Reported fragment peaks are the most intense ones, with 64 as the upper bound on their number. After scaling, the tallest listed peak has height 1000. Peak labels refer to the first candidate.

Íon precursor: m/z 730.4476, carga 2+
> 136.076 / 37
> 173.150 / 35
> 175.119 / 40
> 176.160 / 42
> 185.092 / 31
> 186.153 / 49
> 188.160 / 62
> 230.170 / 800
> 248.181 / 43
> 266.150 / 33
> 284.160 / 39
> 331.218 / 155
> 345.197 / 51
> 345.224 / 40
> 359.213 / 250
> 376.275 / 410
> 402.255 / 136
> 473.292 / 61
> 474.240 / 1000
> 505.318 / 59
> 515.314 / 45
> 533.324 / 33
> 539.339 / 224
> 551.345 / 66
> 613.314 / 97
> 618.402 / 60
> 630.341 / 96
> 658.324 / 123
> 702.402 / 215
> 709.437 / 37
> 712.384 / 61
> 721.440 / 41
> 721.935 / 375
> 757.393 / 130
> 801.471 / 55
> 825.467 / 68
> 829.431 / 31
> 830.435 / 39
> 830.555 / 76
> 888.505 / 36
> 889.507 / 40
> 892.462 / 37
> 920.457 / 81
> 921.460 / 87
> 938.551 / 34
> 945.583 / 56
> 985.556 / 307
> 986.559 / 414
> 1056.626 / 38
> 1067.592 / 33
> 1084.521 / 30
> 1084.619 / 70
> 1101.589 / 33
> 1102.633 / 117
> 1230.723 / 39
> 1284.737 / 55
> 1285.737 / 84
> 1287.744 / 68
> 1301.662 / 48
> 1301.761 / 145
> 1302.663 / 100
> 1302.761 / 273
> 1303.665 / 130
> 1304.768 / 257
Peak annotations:
230.170  whole tag
331.218  a1
359.213  b1
376.275  y1
473.292  y6^2
505.318  y2
515.314  b2
551.345  y7^2
613.314  b3-NH3
618.402  y3
630.341  b3
712.384  b4-NH3
721.440  p-H2O^2
721.935  p-NH3^2
825.467  b5-NH3
830.555  y5
938.551  b6-NH3
945.583  y6
1056.626  a7
1067.592  b7-NH3
1084.619  b7
Matches:
#1 (tmt)-ERDVLLEK(tmt), 98%
Modified residues: a TMT 6/10/11-plex tag on the N-terminus and a TMT 6/10/11-plex tag on K8
Calculated mass: 1458.8812 Da
Precursor mass error: -0.4 ppm
Cleavages seen: 6 of 7
Precursor neutral mass: 1458.881 Da
Stretches of unproven order: V4-L5
Probable second peptide in the scan: (tmt)-EDPSVYYK(tmt) (2+), giving b2 474.240, y2 539.339, b4 658.324, y3 702.402, b5 757.393, y4 801.471, y5 888.505, b6 920.457, y6 985.556

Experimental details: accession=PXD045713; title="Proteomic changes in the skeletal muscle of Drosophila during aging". Source organism: Drosophila melanogaster. Recorded for this sample: run type: fraction series; strain: w1118; material: thorax (skeletal muscle), male; mixed conditions: age 1 week and 8 weeks; fraction: 9. Proteolytic enzyme: trypsin. Acquisition: HCD on Orbitrap Fusion.